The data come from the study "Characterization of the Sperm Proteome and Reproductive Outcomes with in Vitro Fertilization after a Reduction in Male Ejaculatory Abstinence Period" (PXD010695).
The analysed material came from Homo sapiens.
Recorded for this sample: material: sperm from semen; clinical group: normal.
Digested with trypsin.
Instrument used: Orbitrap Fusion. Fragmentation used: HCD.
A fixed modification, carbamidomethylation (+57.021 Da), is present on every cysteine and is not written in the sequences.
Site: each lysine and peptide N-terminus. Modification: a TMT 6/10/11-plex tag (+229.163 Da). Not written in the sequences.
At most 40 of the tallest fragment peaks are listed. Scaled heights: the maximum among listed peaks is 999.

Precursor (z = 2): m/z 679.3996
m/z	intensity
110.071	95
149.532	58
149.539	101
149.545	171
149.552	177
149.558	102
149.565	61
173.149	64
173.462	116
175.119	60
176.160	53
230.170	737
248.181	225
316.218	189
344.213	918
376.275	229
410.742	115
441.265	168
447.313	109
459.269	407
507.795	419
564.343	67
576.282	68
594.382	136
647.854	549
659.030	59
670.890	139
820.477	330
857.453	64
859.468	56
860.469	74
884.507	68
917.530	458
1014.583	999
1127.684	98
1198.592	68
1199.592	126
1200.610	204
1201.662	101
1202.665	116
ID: NPPPEFAK
Posterior probability: 99%
PTMs: only the fixed ones | Elemental formula: C58[13C]8H102N12[15N]2O16 | Monoisotopic mass: 1356.7807 Da | Precursor mass error: +2.9 ppm | Intensity explained: 64% | Bond coverage: 6 of 7 | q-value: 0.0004 | Protein's organism: Homo sapiens | Observed mass: 1356.785 Da
Fragment annotation: {"whole tag": 230.17, "a1": 316.22, "b1": 344.21, "y1": 376.28, "y5++": 410.74, "b2": 441.27, "y2": 447.31, "y6++": 459.27, "y7++": 507.80, "y3": 594.38, "p-NH3++": 670.89, "y5": 820.48, "y6": 917.53, "y7": 1014.58}